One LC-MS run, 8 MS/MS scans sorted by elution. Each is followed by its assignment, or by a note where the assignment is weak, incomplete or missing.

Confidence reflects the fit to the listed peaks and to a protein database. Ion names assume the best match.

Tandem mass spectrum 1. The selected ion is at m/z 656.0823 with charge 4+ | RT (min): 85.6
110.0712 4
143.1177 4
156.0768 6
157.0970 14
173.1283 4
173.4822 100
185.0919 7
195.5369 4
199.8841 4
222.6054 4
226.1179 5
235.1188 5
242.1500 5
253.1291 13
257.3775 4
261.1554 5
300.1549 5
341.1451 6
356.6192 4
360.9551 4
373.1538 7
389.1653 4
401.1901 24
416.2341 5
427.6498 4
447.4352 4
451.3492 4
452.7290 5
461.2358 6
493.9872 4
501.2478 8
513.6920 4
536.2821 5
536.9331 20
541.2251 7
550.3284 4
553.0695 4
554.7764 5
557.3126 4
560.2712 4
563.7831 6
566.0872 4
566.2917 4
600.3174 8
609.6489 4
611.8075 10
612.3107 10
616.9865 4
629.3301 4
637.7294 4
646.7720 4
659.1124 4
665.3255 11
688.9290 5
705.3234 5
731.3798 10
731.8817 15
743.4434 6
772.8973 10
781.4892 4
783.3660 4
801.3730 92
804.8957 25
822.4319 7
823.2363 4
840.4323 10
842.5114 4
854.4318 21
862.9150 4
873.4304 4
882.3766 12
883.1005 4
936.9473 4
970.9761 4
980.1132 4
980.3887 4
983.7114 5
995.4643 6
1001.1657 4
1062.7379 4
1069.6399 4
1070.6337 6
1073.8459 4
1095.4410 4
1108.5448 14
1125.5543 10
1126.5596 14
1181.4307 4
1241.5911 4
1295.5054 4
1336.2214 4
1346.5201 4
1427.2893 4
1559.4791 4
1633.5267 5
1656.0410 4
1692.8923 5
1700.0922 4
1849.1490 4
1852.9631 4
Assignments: 110.0712: immonium H, 222.6054: y5-NH3++, 226.1179: int PGA, 261.1554: y3, 300.1549: int LEG, 341.1451: int PGAD, 373.1538: int PQM[Oxidation], 401.1901: y9++, 461.2358: y5, 501.2478: int KPQM[Oxidation], 536.2821: b5, 536.9331: b14+++, 541.2251: int PGADAE, 554.7764: b10++, 665.3255: b6, 731.3798: b13++, 731.8817: b13++ M+1, 783.3660: y9-H2O, 801.3730: y9, 804.8957: b14++, 854.4318: b15++, 882.3766: b8, 995.4643: b9, 1108.5448: b10
Peptide candidates:
* HGVELEGC[Carbamidomethyl]LLKPQM[Oxidation]VIPGADAEGGK [probable, 90%]
Modifications: carbamidomethylation on C8 and oxidation on M14
Elemental formula: C112H185N31O37S2
Bond coverage: 11 of 24
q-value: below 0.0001
Protein match: fructose-bisphosphate aldolase (CHLRE_02g093450v5, A8I9H5)

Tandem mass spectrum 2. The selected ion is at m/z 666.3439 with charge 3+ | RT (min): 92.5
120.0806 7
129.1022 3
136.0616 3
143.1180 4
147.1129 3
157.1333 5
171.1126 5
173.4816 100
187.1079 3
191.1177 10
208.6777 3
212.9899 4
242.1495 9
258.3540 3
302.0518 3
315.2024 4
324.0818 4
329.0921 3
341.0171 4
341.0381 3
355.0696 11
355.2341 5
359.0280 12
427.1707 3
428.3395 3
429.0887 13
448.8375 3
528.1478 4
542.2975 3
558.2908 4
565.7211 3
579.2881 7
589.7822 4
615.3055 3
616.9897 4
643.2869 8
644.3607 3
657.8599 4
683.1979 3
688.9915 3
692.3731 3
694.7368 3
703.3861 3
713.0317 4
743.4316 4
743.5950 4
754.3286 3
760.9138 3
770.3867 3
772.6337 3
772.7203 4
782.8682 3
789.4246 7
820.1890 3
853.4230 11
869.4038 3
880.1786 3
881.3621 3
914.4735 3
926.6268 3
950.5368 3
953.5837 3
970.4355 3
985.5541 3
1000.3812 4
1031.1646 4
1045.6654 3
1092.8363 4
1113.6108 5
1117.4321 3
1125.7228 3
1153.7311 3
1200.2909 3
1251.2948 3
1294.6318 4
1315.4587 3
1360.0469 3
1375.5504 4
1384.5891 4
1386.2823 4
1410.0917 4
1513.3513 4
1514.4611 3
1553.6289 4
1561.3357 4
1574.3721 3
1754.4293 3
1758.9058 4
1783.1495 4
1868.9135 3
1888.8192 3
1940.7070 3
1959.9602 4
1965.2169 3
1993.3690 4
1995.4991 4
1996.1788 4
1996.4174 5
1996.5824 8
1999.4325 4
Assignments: 143.1180: a2, 171.1126: b2, 242.1495: b3, 355.2341: b4, 579.2881: y5-CH4SO, 589.7822: y10++, 643.2869: y5, 692.3731: y6-CH4SO, 789.4246: y7-CH4SO, 853.4230: y7, 1758.9058: b17-CH4SO
Peptide candidates:
* VAALLYTSPNNPLGTM[Oxidation]YR [probable, 90%]
Modifications: oxidation on M16
Elemental formula: C89H141N23O27S
Bond coverage: 6 of 17
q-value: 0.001
Protein match: Aminotransferase class I/classII large domain-containing protein (CHLRE_06g306400v5, A0A2K3DRG3)

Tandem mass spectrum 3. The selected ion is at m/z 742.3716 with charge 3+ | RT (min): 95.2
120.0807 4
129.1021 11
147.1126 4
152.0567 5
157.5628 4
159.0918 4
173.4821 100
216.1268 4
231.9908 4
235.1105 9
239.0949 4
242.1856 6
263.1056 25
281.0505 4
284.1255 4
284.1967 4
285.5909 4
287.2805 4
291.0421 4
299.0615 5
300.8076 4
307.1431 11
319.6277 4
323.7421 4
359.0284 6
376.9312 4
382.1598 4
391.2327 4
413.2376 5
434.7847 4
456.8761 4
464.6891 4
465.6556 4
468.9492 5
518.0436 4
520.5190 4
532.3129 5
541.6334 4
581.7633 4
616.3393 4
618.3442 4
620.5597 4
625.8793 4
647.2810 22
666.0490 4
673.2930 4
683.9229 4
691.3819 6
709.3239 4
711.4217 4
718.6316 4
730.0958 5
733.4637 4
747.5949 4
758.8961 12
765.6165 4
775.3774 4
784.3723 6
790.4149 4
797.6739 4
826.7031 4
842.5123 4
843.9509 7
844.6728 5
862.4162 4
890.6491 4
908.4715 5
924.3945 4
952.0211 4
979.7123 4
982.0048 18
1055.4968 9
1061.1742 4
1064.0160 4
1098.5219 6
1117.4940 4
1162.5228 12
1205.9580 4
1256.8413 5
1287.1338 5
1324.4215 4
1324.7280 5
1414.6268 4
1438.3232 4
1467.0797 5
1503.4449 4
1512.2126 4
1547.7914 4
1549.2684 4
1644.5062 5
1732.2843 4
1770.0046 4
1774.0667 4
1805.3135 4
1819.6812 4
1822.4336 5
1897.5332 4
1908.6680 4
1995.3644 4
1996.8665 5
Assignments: 120.0807: immonium F, 129.1021: y1-H2O, 147.1126: y1, 235.1105: a2, 263.1056: b2, 908.4715: y15++, 982.0048: y16++
Peptide candidates:
* DFFTSFLSREEAFQLIM[Oxidation]K [uncertain, 40%]
* anything else [uncertain, 60%]

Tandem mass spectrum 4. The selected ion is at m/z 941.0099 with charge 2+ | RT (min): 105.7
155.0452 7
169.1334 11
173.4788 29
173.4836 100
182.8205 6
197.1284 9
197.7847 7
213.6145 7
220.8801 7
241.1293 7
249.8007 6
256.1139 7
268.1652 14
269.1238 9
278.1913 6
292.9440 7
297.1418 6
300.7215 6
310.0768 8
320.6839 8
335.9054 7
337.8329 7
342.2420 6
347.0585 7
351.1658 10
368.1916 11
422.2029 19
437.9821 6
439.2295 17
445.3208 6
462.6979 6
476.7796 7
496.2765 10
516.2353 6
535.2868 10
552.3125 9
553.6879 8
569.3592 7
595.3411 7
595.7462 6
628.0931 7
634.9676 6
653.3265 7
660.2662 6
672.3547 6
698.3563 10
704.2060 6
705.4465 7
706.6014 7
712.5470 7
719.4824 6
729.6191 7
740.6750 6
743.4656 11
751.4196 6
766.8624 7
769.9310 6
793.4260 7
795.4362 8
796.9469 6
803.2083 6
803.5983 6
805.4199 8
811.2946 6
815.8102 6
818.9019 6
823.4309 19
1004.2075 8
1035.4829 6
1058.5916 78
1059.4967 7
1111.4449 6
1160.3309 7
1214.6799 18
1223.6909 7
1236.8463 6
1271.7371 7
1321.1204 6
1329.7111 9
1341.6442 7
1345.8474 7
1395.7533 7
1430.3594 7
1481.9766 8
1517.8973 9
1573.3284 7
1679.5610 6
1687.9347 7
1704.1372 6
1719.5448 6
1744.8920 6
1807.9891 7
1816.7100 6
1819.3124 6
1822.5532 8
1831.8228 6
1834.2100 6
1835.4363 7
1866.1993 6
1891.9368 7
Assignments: 155.0452: b2-NH3, 241.1293: a3, 268.1652: int PVA, 269.1238: b3, 351.1658: b4-NH3, 368.1916: b4, 422.2029: b5-NH3, 439.2295: b5, 496.2765: int PVAID, 535.2868: b6-NH3, 552.3125: b6, 743.4656: y7, 795.4362: a9, 805.4199: b9-H2O, 823.4309: b9, 1058.5916: y10, 1214.6799: y12, 1329.7111: y13
Peptide candidates:
* GNPVAIDGVPMSPATILTK [probable, 90%]
Modifications: none
Elemental formula: C83H141N21O26S
Bond coverage: 7 of 18
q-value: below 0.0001
Protein match: argininosuccinate synthase (CHLRE_09g416050v5, A8J506)

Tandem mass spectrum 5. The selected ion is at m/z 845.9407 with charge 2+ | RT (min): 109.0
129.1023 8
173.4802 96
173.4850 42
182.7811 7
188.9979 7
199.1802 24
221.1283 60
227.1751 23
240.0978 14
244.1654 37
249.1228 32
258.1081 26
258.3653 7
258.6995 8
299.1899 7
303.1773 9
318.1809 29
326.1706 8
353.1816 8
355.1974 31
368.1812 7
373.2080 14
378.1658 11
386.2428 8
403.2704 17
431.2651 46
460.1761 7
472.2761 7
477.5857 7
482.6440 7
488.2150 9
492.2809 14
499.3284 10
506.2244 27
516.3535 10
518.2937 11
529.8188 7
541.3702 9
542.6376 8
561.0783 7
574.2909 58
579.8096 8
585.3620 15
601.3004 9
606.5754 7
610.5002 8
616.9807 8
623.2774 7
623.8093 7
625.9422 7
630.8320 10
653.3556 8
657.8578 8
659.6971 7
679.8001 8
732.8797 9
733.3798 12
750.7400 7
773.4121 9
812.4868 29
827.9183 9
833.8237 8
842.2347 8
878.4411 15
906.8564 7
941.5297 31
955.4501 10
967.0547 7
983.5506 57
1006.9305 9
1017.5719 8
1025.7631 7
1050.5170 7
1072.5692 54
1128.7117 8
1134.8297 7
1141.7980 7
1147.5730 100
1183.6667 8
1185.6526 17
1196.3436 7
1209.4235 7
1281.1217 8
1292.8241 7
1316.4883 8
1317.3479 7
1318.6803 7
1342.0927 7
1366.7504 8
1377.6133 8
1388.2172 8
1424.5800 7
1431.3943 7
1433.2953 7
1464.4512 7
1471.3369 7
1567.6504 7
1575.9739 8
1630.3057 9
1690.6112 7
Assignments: 129.1023: y1-H2O, 221.1283: a2, 240.0978: int EGA-H2O, 244.1654: y2, 249.1228: b2, 258.1081: int EGA, 326.1706: int VEP, 355.1974: y3-H2O, 373.2080: y3, 378.1658: b3, 472.2761: y4, 488.2150: b4-H2O, 506.2244: b4, 585.3620: y5, 601.3004: b5-H2O, 812.4868: y8, 941.5297: y9, 1072.5692: y10, 1185.6526: y11, 1318.6803: b12
Peptide candidates:
* TFEQIMEGAVLVEPK [secure, 99%]
Modifications: none
Elemental formula: C76H123N17O24S
Bond coverage: 10 of 14
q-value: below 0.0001

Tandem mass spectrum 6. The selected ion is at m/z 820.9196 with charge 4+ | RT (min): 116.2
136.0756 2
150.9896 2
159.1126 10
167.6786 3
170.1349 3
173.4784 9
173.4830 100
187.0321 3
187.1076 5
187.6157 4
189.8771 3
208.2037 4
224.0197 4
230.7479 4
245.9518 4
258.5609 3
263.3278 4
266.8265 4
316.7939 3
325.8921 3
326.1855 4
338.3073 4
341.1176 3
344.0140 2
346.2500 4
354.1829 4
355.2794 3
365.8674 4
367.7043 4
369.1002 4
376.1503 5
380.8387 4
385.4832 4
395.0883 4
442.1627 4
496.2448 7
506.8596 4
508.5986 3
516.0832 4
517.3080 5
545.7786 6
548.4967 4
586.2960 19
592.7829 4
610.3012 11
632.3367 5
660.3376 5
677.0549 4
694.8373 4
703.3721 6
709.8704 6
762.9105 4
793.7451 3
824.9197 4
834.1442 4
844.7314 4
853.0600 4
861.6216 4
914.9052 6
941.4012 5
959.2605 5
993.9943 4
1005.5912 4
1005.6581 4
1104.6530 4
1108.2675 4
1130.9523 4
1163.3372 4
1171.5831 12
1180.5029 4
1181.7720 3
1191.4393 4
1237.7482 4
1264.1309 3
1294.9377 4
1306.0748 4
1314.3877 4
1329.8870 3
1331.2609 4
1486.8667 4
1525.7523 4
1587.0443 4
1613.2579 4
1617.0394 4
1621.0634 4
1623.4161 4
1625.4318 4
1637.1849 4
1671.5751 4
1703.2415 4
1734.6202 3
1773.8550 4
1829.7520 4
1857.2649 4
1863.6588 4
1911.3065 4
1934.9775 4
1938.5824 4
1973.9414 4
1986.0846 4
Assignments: 136.0756: immonium Y, 159.1126: a2, 187.1076: b2, 517.3080: y5, 586.2960: y11++, 632.3367: y6, 694.8373: b13-NH3++, 703.3721: y7, 993.9943: y18-H2O++, 1171.5831: y11
Peptide candidates:
* SVPADLHTLENVEVVYETLPGWQADISAAR [uncertain, 60%]
* anything else [uncertain, 40%]

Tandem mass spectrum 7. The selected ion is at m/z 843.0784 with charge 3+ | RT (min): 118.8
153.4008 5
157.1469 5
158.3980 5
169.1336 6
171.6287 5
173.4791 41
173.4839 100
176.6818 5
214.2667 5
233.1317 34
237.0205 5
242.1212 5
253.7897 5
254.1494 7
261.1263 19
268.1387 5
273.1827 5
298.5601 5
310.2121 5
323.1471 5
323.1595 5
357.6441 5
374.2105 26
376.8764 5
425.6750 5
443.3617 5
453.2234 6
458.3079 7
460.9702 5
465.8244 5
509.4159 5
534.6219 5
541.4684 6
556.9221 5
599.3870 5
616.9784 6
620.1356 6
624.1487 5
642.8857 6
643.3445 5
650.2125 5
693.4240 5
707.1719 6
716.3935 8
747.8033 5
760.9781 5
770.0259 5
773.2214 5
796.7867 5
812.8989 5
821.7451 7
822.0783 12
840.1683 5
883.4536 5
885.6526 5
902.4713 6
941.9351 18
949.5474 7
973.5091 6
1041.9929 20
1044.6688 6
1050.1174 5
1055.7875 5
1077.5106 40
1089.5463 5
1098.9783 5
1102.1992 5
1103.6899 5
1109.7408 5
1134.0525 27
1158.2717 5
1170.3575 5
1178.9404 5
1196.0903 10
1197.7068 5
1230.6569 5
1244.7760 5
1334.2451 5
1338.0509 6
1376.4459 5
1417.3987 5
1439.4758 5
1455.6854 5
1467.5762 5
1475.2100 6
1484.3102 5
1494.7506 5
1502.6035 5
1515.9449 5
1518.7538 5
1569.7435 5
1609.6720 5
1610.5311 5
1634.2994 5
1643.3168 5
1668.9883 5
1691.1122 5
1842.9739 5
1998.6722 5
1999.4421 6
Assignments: 233.1317: a2, 261.1263: b2, 310.2121: b3-CH4SO, 374.2105: b3, 458.3079: y4, 716.3935: y6, 821.7451: p-CH4SO+++, 822.0783: p-CH4SO+++ M+1, 902.4713: y7, 941.9351: y15++, 973.5091: y8, 1041.9929: y17++, 1077.5106: y18++, 1134.0525: y19++
Peptide candidates:
* M[Oxidation]LIASIMEEYNKDAWEEIIGR [probable, 90%]
Modifications: oxidation on M1
Elemental formula: C111H175N27O36S2
Bond coverage: 8 of 20
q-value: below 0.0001
Protein match: dihydropyrimidine dehydrogenase (NADP(+)) (CHLRE_13g578750v5, A0A2K3D064)

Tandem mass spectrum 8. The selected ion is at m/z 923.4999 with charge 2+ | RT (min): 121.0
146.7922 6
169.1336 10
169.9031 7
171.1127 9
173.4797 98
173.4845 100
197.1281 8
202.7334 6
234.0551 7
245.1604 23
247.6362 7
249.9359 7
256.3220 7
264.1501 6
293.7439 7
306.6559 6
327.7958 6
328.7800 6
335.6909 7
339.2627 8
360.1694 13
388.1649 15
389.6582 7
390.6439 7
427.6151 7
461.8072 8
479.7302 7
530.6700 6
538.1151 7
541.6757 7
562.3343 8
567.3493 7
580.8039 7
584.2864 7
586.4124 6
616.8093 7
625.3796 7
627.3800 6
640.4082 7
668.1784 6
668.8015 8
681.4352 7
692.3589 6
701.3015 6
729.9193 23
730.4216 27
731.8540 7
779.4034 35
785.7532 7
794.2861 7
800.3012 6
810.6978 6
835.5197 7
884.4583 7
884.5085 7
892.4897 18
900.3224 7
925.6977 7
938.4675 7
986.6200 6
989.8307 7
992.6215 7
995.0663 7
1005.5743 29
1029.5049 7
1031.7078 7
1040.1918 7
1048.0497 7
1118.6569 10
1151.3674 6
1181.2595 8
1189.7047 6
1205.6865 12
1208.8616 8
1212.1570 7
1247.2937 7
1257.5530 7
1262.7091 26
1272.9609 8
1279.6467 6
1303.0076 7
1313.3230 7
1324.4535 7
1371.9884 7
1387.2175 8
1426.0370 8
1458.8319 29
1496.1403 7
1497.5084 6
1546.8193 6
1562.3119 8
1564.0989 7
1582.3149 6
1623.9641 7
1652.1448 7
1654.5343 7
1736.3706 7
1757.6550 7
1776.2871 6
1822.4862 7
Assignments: 171.1127: b2, 360.1694: a4, 388.1649: b4, 567.3493: int PVGSLL, 584.2864: b6, 729.9193: y14++, 730.4216: y14++ M+1, 779.4034: y7, 892.4897: y8, 1005.5743: y9, 1118.6569: y10, 1205.6865: y11, 1262.7091: y12, 1458.8319: y14
Peptide candidates:
* GLGC[Carbamidomethyl]PVGSLLLGTADFIR [probable, 90%]
Modifications: carbamidomethylation on C4
Elemental formula: C82H136N22O24S
Bond coverage: 8 of 17
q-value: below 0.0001
Protein match: Aromatic amino acid beta-eliminating lyase/threonine aldolase domain-containing protein (CHLRE_10g423550v5, A8ICF1)

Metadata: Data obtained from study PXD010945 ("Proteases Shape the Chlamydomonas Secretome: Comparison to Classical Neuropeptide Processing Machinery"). Sampled organism(s): Chlamydomonas reinhardtii. Soluble secretome of mating Chlamydomonas reinhardtii gametes (plus and minus mixed) was analysed to find proteases and cleaved extracellular matrix proteins such as pherophorins. Proteins were fractionated by SDS-PAGE gel slices and identified by LC-MS/MS. Runs are replicate secretome preparations without a comparison between conditions. Sample conditions: material: soluble secretome of mating gametes; extract: SDS-PAGE gel slice, tryptic digest. Protease: trypsin. Spectra were recorded on Orbitrap Fusion using HCD fragmentation.